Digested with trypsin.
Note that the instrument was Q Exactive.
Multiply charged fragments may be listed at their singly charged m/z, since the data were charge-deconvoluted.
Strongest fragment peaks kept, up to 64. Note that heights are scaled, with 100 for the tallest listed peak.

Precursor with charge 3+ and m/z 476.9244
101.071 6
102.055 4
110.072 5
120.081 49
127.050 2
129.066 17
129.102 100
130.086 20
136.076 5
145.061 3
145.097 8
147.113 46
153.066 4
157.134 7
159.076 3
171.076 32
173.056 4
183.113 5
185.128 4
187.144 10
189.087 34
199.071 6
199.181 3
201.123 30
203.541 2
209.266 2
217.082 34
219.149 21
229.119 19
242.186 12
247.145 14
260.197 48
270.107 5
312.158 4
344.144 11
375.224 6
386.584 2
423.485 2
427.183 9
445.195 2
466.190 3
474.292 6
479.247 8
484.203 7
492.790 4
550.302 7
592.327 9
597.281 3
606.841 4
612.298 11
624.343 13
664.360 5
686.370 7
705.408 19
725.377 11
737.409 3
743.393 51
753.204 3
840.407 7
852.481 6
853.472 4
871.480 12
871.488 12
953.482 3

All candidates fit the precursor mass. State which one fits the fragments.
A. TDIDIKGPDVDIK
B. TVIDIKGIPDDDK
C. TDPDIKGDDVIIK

Answer: A
b and y ions with a match: 13 for A, 4 for B and 6 for C.

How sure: confident
Peak labels: 147.11 -> y1+; 260.20 -> y2+; 375.22 -> y3+; 474.29 -> y4+; 871.49 -> y8+; 492.79 -> y9++; 550.30 -> y10++; 606.84 -> y11++; 664.36 -> y12++; 217.08 -> b2+; 445.20 -> b4+; 686.37 -> b6+; 743.39 -> b7+; 129.10 -> y1-H2O+; 130.09 -> y1-NH3+; 242.19 -> y2-H2O+; 853.47 -> y8-H2O+; 199.07 -> b2-H2O+; 312.16 -> b3-H2O+; 427.18 -> b4-H2O+; 725.38 -> b7-H2O+; 189.09 -> a2+; 270.11 -> GPD internal; 344.14 -> DID internal